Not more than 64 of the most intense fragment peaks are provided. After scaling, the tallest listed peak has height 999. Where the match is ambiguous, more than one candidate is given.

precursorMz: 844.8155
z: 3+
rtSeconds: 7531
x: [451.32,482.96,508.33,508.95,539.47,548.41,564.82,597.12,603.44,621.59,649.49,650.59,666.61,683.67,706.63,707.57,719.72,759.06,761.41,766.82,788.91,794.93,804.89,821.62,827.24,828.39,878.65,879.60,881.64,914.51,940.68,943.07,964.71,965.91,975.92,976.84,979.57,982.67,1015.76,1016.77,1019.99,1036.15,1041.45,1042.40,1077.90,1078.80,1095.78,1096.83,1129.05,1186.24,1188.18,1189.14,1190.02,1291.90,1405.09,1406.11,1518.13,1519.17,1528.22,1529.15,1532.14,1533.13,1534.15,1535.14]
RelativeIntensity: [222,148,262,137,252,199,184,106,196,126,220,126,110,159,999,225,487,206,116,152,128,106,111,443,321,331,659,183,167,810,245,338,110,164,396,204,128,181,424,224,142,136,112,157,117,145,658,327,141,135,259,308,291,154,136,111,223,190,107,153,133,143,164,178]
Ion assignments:
y(1) +K(tmtpro)	451.32
y(3) +PT	649.49
y(4) +G	706.63
y(5) +N(deam)	821.62
y(6) +G	878.65
y(7) +H	1015.76
y(9) 2+ +LI	621.59
y(11) 2+ +PV	719.72
y(15) 2+	965.91
b(3) +(tmtpro)-NLA	603.44
b(5) +YD	881.64
b(6) +T	982.67
b(7) +L	1095.78
b(9) +PV	1291.90
b(10) +L	1405.09
b(11) +I	1518.13
b(12) 2+ +H	828.39
b(6)-H2O	964.71
y(4) isotope	707.57
y(6) isotope	879.60
y(7) isotope	1016.77
b(7) isotope	1096.83
b(10) isotope	1406.11
b(11) isotope	1519.17
Proposed peptide: (tmtpro)-NLAYDTLPVLIHGN(deam)GPTK(tmtpro)
Probability: 95%
Chemical formula: C103[13C]14H188N24[15N]4O33
Monoisotopic mass: 2531.4245 Da
Precursor error: +0.1 ppm
Intensity explained: 48%
Cleavages seen: 12 of 17
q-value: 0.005
From protein: Procollagen-lysine,2-oxoglutarate 5-dioxygenase 1 (PLOD1, Q02809)
Location: 230-247
Order not shown by the fragments: N1-A3, Y4-D5, P8-V9, P16-T17

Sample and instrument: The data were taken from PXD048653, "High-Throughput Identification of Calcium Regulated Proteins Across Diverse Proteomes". Taxon: Homo sapiens. The protease here was trypsin. Mass spectrometer Orbitrap Eclipse, fragmentation CID. Fragment tolerance: 0.5 m/z.